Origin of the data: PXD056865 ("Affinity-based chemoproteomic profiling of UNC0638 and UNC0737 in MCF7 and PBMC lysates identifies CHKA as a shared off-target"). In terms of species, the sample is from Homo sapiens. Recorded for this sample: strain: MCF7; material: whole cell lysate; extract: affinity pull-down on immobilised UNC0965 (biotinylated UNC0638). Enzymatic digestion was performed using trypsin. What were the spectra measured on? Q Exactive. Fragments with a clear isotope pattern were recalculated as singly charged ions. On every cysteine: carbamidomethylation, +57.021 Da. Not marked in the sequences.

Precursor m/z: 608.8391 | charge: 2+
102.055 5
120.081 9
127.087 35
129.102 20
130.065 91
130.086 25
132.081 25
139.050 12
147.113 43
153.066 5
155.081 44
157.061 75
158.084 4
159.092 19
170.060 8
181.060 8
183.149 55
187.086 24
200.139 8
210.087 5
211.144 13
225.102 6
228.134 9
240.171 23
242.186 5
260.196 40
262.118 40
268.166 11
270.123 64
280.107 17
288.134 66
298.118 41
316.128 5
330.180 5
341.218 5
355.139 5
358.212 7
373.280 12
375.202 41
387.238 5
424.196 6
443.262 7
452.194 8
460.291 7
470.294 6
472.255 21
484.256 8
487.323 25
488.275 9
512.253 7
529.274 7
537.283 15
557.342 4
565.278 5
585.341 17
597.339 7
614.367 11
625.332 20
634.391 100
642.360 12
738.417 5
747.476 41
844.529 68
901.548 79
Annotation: 147.113 [y1]; 260.196 [y2]; 373.280 [y3]; 487.323 [y4]; 634.391 [y5]; 747.476 [y6]; 844.529 [y7]; 901.548 [y8]; 316.128 [b2]; 129.102 [y1-H2O]; 130.086 [y1-NH3]; 242.186 [y2-H2O]; 470.294 [y4-NH3]; 298.118 [b2-H2O]; 355.139 [b3-H2O]; 452.194 [b4-H2O]; 565.278 [b5-H2O]; 102.055 [a1]; 288.134 [a2]; 127.087 [GP-CO internal]; 155.081 [GP internal]; 183.149 [PI-CO internal]; 200.139 [NI-CO internal]; 211.144 [PI internal]; 228.134 [NI internal]; 262.118 [FN internal]; 268.166 [GPI internal]; 341.218 [NIL internal]; 358.212 [PIF internal]; 375.202 [IFN internal]; 472.255 [PIFN internal]; 585.341 [PIFNI internal]; 120.081 [immonium F]; 159.092 [immonium W]
Proposed peptide: EWGPIFNILK (confidence 99%)
PTMs: none
Mass error: -1.3 ppm
Protein match: LINE-1 retrotransposable element ORF1 protein (L1RE1, Q9UN81)
Neutral mass: 1215.664 Da